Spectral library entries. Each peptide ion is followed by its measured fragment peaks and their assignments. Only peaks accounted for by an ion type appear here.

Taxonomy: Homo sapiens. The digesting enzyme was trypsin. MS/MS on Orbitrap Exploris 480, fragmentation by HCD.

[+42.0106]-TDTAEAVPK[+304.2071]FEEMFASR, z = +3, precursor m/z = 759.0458
116.071 <11> [a1]
120.081 <33> [imm. F]
144.066 <14> [b1]
173.092 <14> [int TA]
175.119 <31> [y1]
189.087 <26> [int DT-CO]
199.071 <38> [int DT-H2O]
201.087 <26> [int AE]
217.082 <9> [int DT]
241.082 <49> [b2-H2O]
259.093 <11> [b2]
272.124 <12> [int AEA]
302.135 <11> [int TAE]
305.215 <20> [whole tag]
332.145 <11> [a3]
342.130 <100> [b3-H2O]
360.140 <46> [b3]
413.167 <79> [b4-H2O]
431.177 <51> [b4]
480.256 <8> [y4]
530.363 <10> [int PK[+304.2071]]
542.210 <14> [b5-H2O]
560.220 <37> [b5]
611.297 <17> [y5]
631.258 <11> [b6]
740.341 <21> [y6]
773.406 <78> [y10^2]
869.385 <10> [y7]
1016.452 <15> [y8]
1545.808 <7> [y10]
Estimated confidence: secure

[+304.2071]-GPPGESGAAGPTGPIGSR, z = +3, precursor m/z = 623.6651
145.061 <10> [int SG]
155.081 <17> [int PG]
159.076 <17> [int TG]
171.113 <9> [int IG]
175.119 <16> [y1]
216.098 <11> [int SGA]
238.119 <7> [int GPT-H2O]
256.129 <8> [int GPT]
284.124 <10> [int PGE]
305.215 <9> [whole tag]
319.172 <13> [y3]
362.236 <100> [b1]
392.719 <11> [y8^2]
459.289 <29> [b2]
523.287 <18> [int PTGPIG]
529.310 <23> [y5]
586.331 <42> [y6]
613.363 <60> [b4]
687.379 <31> [y7]
742.406 <29> [b5]
784.431 <60> [y8]
841.453 <69> [y9]
886.460 <17> [b7]
912.490 <34> [y10]
957.496 <10> [b8]
983.527 <8> [y11]
1040.549 <7> [y12]
Estimated confidence: secure

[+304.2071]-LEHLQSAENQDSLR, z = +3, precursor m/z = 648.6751
110.071 <100> [imm. H]
112.087 <8> [imm. R-NH3]
158.092 <9> [y1-NH3]
175.119 <39> [y1]
267.109 <4> [int EH]
305.214 <16> [whole tag]
342.703 <51> [b3^2]
375.235 <18> [y3]
390.303 <6> [a1]
399.245 <4> [b4^2]
418.298 <18> [b1]
463.275 <6> [b5^2]
497.786 <4> [b6-H2O^2]
519.346 <7> [a2]
547.341 <65> [b2]
656.404 <7> [a3]
684.399 <18> [b3]
732.362 <10> [y6]
861.404 <7> [y7]
932.443 <9> [y8]
1019.475 <21> [y9]
1129.526 <5> [y10-H2O]
1130.507 <11> [y10-NH3]
1147.532 <13> [y10]
1260.616 <5> [y11]
Estimated confidence: secure

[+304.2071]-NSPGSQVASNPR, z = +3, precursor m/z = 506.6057
112.087 <24> [imm. R-NH3]
158.092 <33> [y1-NH3]
175.119 <100> [y1]
255.145 <47> [y2-NH3]
272.172 <26> [y2]
305.215 <98> [whole tag]
419.257 <82> [b1]
473.246 <29> [y4]
544.284 <92> [y5]
643.353 <55> [y6]
660.364 <30> [b4]
747.394 <23> [b5]
771.409 <17> [y7]
Estimated confidence: secure

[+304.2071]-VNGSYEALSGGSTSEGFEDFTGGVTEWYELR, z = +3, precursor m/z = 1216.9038
120.081 <34> [imm. F]
136.076 <46> [imm. Y]
145.061 <6> [int GS]
158.092 <9> [y1-NH3]
159.092 <9> [imm. W]
175.119 <54> [y1]
177.102 <10> [int GF-CO]
202.082 <7> [int SGG]
205.097 <7> [int GF]
217.082 <7> [int SE]
271.176 <9> [y2-NH3]
274.103 <8> [int SEG]
277.118 <6> [int FE]
288.203 <52> [y2]
293.113 <21> [int YE]
305.214 <7> [whole tag]
364.150 <6> [int YEA]
376.288 <12> [a1]
392.145 <8> [int FED]
404.283 <44> [b1]
417.177 <6> [int TEW]
417.246 <25> [y3]
449.166 <5> [int GFED]
518.326 <20> [b2]
575.347 <15> [b3]
580.309 <33> [y4]
634.384 <7> [a4]
644.369 <20> [b4-H2O]
662.379 <59> [b4]
766.388 <52> [y5]
797.448 <12> [a5]
807.433 <7> [b5-H2O]
825.442 <42> [b5]
895.430 <19> [y6]
926.489 <9> [a6]
954.485 <81> [b6]
996.478 <49> [y7]
1008.504 <5> [b7-NH3]
1025.522 <100> [b7]
1095.547 <9> [y8]
1110.613 <7> [a8]
1138.607 <52> [b8]
1152.568 <19> [y9]
1207.629 <8> [b9-H2O]
1209.589 <51> [y10]
1225.639 <17> [b9]
1282.661 <6> [b10]
1310.638 <34> [y11]
1339.683 <8> [b11]
1457.706 <20> [y12]
1572.733 <14> [y13]
1701.776 <10> [y14]
1905.866 <8> [y16]
Estimated confidence: secure

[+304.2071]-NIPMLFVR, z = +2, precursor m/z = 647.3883
112.087 <9> [imm. R-NH3]
120.081 <57> [imm. F]
158.092 <17> [y1-NH3]
175.119 <100> [y1]
257.161 <18> [y2-NH3]
274.188 <11> [y2]
305.214 <12> [whole tag]
342.184 <57> [int IPM]
391.262 <7> [a1]
404.230 <16> [y3-NH3]
419.257 <64> [b1]
421.256 <13> [y3]
489.253 <38> [int PMLF]
504.346 <20> [a2]
517.313 <9> [y4-NH3]
532.341 <75> [b2]
534.344 <9> [y4]
588.322 <15> [int PMLFV]
732.439 <9> [a4]
745.407 <33> [y6-NH3]
760.435 <60> [b4]
762.433 <62> [y6]
845.521 <6> [a5]
858.490 <5> [y7-NH3]
873.519 <27> [b5]
875.517 <14> [y7]
1020.585 <7> [b6]
Estimated confidence: secure